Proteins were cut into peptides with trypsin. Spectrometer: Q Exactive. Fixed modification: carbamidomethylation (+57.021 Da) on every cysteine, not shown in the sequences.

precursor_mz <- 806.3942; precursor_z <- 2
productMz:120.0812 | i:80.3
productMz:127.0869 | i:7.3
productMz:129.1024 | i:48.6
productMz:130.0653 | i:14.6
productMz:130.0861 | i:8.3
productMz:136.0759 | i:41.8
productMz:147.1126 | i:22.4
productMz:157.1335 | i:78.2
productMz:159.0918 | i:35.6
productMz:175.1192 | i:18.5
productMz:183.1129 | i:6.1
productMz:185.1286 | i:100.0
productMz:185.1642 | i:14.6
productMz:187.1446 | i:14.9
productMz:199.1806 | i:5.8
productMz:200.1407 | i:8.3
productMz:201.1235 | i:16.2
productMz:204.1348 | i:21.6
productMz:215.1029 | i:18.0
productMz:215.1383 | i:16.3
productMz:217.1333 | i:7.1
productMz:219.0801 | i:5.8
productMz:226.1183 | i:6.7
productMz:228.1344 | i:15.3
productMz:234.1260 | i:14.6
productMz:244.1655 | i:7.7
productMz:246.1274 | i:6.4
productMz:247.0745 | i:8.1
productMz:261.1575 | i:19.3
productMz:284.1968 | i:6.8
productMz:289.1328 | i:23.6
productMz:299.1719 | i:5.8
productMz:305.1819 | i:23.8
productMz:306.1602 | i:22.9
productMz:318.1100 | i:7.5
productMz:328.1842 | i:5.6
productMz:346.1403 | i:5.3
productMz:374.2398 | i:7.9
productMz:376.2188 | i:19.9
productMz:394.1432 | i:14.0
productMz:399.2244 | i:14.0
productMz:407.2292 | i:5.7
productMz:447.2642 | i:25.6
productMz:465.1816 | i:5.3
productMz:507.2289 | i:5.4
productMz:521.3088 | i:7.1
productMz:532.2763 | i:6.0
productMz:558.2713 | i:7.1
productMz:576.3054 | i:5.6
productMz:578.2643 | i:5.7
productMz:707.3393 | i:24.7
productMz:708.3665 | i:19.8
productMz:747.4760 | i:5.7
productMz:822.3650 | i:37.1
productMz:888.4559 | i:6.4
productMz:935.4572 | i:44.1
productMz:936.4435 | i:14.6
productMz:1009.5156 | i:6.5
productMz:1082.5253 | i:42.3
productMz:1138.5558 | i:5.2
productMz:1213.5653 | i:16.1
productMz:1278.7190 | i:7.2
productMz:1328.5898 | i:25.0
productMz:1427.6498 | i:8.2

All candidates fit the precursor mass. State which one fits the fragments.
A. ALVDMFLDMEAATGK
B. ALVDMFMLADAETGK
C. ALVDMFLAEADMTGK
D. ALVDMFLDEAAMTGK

Option A, ALVDMFLDMEAATGK. The counts of b and y ions that match are 15 for A, 11 for B, 12 for C and 13 for D.

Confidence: 0.99
Fragment matches:
ion	m/z
y1	147.1126
y2	204.1348
y3	305.1819
y4	376.2188
y6	576.3054
y7	707.3393
y8	822.3650
y9	935.4572
y10	1082.5253
y11	1213.5653
y12	1328.5898
y13	1427.6498
b2	185.1286
b3	284.1968
b4	399.2244
y1-H2O	129.1024
y1-NH3	130.0861
a2	157.1335
internal VD	215.1029
internal DM-CO	219.0801
internal DM	247.0745
internal LVD	328.1842
internal DMF	394.1432
internal DMFL	507.2289
imm. F	120.0812